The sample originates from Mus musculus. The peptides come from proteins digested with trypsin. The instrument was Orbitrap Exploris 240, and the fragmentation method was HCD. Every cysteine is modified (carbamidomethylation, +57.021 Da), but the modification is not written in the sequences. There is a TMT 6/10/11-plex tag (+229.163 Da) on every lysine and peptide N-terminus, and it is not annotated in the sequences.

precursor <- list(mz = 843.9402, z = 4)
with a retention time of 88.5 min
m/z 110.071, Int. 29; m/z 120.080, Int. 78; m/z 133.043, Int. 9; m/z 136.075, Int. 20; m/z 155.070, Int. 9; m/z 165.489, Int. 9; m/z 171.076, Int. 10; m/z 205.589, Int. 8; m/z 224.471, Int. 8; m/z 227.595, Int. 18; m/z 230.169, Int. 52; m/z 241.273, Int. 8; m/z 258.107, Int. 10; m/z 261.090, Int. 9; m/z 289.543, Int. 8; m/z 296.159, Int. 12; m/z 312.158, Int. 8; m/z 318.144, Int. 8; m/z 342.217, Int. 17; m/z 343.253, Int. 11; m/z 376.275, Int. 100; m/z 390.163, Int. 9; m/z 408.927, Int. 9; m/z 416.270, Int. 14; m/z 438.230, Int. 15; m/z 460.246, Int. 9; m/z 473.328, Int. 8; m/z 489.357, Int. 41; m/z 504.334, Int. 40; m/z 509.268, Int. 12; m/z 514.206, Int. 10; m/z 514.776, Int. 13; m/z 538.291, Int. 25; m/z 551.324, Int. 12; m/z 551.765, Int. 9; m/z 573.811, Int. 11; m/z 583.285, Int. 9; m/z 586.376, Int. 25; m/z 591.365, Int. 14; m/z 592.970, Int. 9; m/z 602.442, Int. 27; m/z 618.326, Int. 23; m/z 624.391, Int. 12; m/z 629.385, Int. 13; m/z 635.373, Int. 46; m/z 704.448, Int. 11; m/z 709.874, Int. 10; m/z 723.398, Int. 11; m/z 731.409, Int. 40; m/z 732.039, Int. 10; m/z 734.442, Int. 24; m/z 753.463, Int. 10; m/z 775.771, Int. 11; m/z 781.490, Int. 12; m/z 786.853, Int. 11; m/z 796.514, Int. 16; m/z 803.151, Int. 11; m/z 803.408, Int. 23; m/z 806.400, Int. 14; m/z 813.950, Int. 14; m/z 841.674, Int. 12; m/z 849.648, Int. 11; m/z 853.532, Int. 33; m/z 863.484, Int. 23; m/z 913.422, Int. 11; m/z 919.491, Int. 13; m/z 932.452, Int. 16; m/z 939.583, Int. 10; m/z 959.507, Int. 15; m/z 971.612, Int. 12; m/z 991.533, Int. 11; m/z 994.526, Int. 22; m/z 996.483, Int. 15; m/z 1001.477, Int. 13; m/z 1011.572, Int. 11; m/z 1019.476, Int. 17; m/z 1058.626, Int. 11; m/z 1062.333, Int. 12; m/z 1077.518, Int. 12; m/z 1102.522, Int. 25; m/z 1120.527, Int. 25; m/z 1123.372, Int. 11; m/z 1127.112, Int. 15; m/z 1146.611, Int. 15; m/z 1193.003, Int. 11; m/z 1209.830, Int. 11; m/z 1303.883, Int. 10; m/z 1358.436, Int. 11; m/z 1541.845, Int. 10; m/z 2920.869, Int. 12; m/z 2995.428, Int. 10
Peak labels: 376.275 (y1+ +K); 504.334 (y2+ +Q); 635.373 (y3+ +M); 734.442 (y4+ +V); 863.484 (y5+ +E); 994.526 (y6+ +M); 1127.112 (y20++); 416.270 (b2+ +SV); 618.326 (b4+ +SD); 803.408 (b6+ +GQ); 932.452 (b7+ +E); 1019.476 (b8+ +S); 1120.527 (b9+ +T); 1001.477 (b8-H2O+); 1102.522 (b9-H2O+); 296.159 (internal TPP); 230.169 (tag ion)
Suggested sequence: SVSDGQESTPPTPAPTSGIVGALMEVMQK
ID confidence: 0.90
Runners-up: none found
Mods: only the fixed ones | Formula: C139[13C]8H244N34[15N]2O49S2 | Calculated monoisotopic mass: 3371.7358 Da | Precursor mass error: -1.2 ppm | Explained intensity: 32% | Backbone bonds with an ion: 12 of 28 | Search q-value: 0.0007 | Protein match: Actin nucleation-promoting factor WASL (Wasl, Q91YD9) | Location: 445-473 | Organism: Mus musculus